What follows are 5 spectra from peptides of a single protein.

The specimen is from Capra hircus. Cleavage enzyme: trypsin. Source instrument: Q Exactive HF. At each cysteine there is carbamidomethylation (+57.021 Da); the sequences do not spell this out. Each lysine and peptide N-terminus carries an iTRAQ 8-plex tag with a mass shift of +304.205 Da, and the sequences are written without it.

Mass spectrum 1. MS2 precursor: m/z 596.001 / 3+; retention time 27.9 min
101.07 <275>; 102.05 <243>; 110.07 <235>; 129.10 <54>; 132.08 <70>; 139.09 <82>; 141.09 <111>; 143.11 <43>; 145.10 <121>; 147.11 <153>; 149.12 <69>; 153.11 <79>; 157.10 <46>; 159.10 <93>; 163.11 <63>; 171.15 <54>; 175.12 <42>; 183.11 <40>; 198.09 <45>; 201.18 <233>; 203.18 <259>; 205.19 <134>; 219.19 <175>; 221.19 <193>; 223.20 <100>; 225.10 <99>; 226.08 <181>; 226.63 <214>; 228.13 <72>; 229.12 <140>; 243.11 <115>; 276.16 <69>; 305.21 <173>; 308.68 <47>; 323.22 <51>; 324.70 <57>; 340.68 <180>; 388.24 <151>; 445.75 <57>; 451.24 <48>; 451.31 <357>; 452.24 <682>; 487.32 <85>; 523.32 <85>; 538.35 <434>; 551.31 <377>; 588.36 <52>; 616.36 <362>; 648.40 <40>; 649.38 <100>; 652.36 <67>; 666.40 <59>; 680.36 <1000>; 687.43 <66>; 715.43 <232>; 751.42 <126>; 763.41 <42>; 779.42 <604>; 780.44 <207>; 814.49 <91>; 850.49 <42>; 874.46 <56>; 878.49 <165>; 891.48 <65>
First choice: M[Oxidation]VEVVQNQSK
Confidence: 0.99
Matched peaks: y1 (451.31), y2 (538.35), y3 (666.40), y4 (780.44), b1 (452.24), b2 (551.31), b3 (680.36), b4 (779.42), b5 (878.49), y3-H2O (648.40), y3-NH3 (649.38), y3-H2O++ (324.70), y4-NH3 (763.41), y5-NH3 (891.48), y5-H2O++ (445.75), b2-CH4SO (487.32), b3-CH4SO (616.36), b4-CH4SO (715.43), b5-CH4SO (814.49), a2 (523.32), a3 (652.36), a4 (751.42), internal-VQ (228.13), internal-VE (229.12), internal-QN (243.11), immonium Q (101.07), immonium E (102.05), cleaved tag (305.21)

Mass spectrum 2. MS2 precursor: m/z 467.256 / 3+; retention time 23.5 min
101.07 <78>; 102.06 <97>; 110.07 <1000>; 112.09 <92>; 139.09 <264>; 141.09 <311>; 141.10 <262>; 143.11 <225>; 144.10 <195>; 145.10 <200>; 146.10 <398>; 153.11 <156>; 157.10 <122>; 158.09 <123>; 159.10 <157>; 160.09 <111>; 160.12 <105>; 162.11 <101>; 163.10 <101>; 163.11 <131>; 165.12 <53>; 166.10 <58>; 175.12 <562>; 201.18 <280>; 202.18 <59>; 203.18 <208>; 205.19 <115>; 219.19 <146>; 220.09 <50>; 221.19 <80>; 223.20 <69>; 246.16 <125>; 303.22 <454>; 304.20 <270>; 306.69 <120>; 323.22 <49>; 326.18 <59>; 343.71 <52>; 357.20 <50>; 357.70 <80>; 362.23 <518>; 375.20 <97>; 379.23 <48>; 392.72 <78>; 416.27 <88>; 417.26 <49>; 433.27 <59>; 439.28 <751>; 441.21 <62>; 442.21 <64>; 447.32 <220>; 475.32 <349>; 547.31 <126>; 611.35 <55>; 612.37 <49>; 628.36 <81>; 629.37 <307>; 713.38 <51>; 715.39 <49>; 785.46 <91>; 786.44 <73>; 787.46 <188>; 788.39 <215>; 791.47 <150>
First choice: GLHGQLDEAR
Confidence: 0.99
Matched peaks: y1 (175.12), y2 (246.16), y3 (375.20), y7 (788.39), b1 (362.23), b2 (475.32), b3 (612.37), b3++ (306.69), y1-NH3 (158.09), a2 (447.32), immonium Q (101.07), immonium E (102.06), immonium H (110.07), immonium R-NH3 (112.09)

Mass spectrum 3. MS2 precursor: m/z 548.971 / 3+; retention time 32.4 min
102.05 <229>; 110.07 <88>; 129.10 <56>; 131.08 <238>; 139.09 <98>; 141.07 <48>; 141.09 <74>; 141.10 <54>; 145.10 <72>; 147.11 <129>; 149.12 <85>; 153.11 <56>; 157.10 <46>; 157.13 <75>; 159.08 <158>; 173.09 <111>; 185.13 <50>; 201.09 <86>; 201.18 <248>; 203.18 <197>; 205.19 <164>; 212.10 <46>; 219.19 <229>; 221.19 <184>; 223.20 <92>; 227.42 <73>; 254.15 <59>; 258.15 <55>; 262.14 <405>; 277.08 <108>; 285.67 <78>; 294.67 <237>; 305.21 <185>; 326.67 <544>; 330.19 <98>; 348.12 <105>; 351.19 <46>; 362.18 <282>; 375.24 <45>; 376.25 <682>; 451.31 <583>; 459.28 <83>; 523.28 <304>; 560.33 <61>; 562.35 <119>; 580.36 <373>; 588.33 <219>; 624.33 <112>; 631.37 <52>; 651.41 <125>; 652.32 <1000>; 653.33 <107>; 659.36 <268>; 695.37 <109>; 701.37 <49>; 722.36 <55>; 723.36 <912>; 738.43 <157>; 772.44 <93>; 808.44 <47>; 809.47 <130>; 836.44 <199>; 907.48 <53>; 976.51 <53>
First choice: AM[Oxidation]EALASAEK
Confidence: 0.99
Matched peaks: y1 (451.31), y2 (580.36), y4 (738.43), y5 (809.47), b1 (376.25), b2 (523.28), b3 (652.32), b4 (723.36), b5 (836.44), b6 (907.48), y2-H2O (562.35), b2-CH4SO (459.28), b3-CH4SO (588.33), b4-CH4SO (659.36), b5-CH4SO (772.44), b7-H2O (976.51), a3 (624.33), a4 (695.37), a5 (808.44), internal-AS-CO (131.08), internal-AS-H2O (141.07), internal-AL-CO (157.13), internal-AS (159.08), internal-EA-CO (173.09), internal-AL (185.13), internal-EA (201.09), internal-M[Oxidation]E (277.08), immonium E (102.05), cleaved tag (305.21)

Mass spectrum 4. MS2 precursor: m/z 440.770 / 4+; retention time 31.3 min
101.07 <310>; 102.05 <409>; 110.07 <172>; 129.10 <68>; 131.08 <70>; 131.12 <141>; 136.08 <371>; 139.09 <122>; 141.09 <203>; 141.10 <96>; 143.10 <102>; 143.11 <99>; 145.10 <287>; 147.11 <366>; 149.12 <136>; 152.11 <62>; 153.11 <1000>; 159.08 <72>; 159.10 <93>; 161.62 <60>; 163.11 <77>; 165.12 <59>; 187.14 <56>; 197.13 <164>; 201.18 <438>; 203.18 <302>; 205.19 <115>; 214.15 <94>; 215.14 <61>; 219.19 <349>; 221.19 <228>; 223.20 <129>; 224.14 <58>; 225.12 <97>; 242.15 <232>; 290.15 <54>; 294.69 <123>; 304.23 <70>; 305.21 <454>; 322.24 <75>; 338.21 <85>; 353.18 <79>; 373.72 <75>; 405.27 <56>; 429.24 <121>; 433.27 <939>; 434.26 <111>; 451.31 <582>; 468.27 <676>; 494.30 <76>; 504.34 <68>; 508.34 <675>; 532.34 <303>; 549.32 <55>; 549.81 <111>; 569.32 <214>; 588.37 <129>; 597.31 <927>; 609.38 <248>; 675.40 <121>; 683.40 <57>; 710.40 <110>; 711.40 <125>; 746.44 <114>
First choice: QVLQLQASHK
Confidence: 0.99
Matched peaks: y1 (451.31), y2 (588.37), y2++ (294.69), y3 (675.40), y3++ (338.21), y4 (746.44), y4++ (373.72), y6++ (494.30), b1 (433.27), b2 (532.34), y5-NH3++ (429.24), y7-H2O++ (549.32), y7-NH3++ (549.81), a1 (405.27), a2 (504.34), immonium Q (101.07), immonium H (110.07), cleaved tag (305.21)

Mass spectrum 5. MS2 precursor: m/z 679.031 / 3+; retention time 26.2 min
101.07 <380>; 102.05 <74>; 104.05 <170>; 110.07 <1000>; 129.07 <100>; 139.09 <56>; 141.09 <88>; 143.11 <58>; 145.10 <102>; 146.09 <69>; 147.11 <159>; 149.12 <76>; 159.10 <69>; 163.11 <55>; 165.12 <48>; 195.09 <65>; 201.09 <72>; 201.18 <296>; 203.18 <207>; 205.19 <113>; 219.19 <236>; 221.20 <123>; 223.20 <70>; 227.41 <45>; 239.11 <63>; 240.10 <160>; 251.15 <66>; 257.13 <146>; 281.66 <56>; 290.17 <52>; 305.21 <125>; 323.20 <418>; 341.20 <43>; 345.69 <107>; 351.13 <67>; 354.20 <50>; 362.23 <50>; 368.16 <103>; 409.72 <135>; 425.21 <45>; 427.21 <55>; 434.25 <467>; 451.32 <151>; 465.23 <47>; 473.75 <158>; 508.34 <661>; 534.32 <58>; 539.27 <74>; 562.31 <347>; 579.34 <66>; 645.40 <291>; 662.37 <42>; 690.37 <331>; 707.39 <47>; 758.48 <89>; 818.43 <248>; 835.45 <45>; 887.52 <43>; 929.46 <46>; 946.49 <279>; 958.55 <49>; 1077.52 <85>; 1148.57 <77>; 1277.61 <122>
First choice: EQQQQMAELHGK
Confidence: 0.99
Matched peaks: y1 (451.32), y2 (508.34), y3 (645.40), y3++ (323.20), y4 (758.48), y5 (887.52), y6 (958.55), b1 (434.25), b2 (562.31), b3 (690.37), b4 (818.43), b5 (946.49), b6 (1077.52), b7 (1148.57), b8 (1277.61), b5-NH3 (929.46), a2 (534.32), a3 (662.37), internal-HG (195.09), internal-AE (201.09), internal-LH (251.15), internal-QQ (257.13), immonium Q (101.07), immonium E (102.05), immonium M (104.05), immonium H (110.07)

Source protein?
Ribosome-binding protein 1 (RRBP1, A0A452FQ35).